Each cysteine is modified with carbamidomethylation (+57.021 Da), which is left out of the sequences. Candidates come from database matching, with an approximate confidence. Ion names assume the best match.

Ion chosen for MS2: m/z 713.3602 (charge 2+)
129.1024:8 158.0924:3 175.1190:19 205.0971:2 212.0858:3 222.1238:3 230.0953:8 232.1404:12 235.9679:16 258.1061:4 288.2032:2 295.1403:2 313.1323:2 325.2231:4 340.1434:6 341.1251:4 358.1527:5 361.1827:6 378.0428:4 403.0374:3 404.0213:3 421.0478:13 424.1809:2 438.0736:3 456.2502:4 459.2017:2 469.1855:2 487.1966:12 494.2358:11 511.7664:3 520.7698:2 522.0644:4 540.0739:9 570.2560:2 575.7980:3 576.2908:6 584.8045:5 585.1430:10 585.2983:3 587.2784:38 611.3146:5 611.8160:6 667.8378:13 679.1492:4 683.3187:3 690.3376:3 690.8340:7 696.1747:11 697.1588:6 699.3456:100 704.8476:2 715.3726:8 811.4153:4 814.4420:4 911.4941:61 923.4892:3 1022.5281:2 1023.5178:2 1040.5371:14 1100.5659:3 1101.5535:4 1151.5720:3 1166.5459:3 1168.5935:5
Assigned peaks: no assignments
Best candidate: unidentified
Measured neutral mass: 1424.706 Da

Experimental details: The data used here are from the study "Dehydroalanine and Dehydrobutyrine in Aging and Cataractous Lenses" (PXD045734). Taxon: Homo sapiens. Digest: trypsin. Peptides were fragmented with HCD and the spectra were recorded on Q Exactive.